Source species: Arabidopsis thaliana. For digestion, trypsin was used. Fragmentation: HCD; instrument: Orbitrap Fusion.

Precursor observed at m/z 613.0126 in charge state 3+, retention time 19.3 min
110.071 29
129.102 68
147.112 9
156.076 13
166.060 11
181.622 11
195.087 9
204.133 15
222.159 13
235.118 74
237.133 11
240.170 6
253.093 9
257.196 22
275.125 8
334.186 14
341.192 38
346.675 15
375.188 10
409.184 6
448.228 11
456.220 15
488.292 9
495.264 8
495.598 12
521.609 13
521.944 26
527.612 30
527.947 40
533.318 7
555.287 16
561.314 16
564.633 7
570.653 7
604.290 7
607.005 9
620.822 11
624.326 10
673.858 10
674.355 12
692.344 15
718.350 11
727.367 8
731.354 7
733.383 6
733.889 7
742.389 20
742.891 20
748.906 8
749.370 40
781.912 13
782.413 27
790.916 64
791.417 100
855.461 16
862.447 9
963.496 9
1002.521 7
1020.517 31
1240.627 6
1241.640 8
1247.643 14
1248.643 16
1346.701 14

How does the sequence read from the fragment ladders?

Neutral precursor mass: 1836.016 Da, from m/z 613.0126 at charge 3+.

y ladder (C-terminus first), start = water + proton (19.018):
y1 147.112: +128.094 = K
y2 204.133: +57.021 = G
y3 341.192: +137.059 = H
y4 456.220: +115.028 = D
y5 555.287: +99.067 = V
y6 692.344: +137.057 = H
y7 749.370: +57.026 = G
y8 862.447: +113.077 = L/I
y9 963.496: +101.049 = T
y10 1020.517: +57.021 = G
y12 1247.643: +227.126 = a gap that fits A + R, or L/I + N, or Q + V (order open)
y13 1346.701: +99.058 = V
From the final y ion to the full peptide (MH+): 490.32 = a gap (residues unknown)

Together the steps give [gap 490.32]V[gap 227.126]GTLGHVDHGK, with each open stretch written as its mass. Mass does not tell L from I, so L stands for either.

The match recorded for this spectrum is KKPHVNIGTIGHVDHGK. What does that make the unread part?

490.32 = KKPH (calculated 490.302)
227.126 = NI (calculated 227.127)
The whole peptide comes to 1836.012 Da, against 1836.016 measured.

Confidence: 99%
Labelled peaks: 147.112 y1 +K; 204.133 y2 +G; 341.192 y3 +H; 456.220 y4 +D; 555.287 y5 +V; 692.344 y6 +H; 346.675 y6++; 749.370 y7 +G; 375.188 y7++; 862.447 y8 +I; 963.496 y9 +T; 1020.517 y10 +G; 1247.643 y12 +NI; 624.326 y12++; 1346.701 y13 +V; 673.858 y13++; 742.389 y14++ +H; 495.264 y14+++; 790.916 y15++ +P; 527.612 y15+++; 257.196 b2 +KK; 129.102 b2++; 488.292 b9++; 731.354 y7-H2O; 733.383 y14-H2O++; 781.912 y15-H2O++; 240.170 b2-NH3; 607.005 precursor-H2O+++; 195.087 int(GH); 235.118 int(PH); 237.133 int(HV); 253.093 int(DH); 334.186 int(PHV); 409.184 int(GHVD); 448.228 int(PHVN); 561.314 int(PHVNI); 110.071 immonium H; 495.598 y14+++ iso1; 527.947 y15+++ iso1; 674.355 y13++ iso1; 733.889 y14-H2O++ iso1; 742.891 y14++ iso1; 791.417 y15++ iso1; 1248.643 y12 iso1